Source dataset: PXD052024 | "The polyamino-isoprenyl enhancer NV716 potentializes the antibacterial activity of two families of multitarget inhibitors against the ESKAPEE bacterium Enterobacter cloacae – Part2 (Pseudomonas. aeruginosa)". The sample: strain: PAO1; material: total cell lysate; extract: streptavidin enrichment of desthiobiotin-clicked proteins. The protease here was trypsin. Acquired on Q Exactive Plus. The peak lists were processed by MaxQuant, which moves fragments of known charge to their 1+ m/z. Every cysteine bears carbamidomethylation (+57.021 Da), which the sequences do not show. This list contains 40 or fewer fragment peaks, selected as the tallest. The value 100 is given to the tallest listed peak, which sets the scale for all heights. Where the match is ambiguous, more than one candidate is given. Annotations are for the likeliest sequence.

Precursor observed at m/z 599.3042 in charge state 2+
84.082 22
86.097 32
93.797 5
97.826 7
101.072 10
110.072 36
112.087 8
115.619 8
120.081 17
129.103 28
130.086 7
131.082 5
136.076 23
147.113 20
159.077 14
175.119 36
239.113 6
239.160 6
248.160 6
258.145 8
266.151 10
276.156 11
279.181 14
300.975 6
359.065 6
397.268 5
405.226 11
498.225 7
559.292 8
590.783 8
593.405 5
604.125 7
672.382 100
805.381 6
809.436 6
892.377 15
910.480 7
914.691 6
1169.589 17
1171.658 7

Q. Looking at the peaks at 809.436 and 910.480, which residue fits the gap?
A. The difference is 101.044, which corresponds to threonine (T), residue mass 101.048.

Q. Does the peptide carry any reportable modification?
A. No reportable modification.

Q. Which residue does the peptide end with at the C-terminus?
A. Arginine (R).

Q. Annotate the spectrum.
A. 175.119 is y1, 672.382 is y5, 809.436 is y6, 405.226 is y6(2+), 910.480 is y7, 159.077 is b2, 131.082 is a2, 590.783 is precursor-17(2+), 239.113 is int TH, 86.097 is immonium L/I, 110.072 is immonium H, 112.087 is immonium R-17

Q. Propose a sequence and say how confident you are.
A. {"SAETHPLTWR": "confident, 99%"}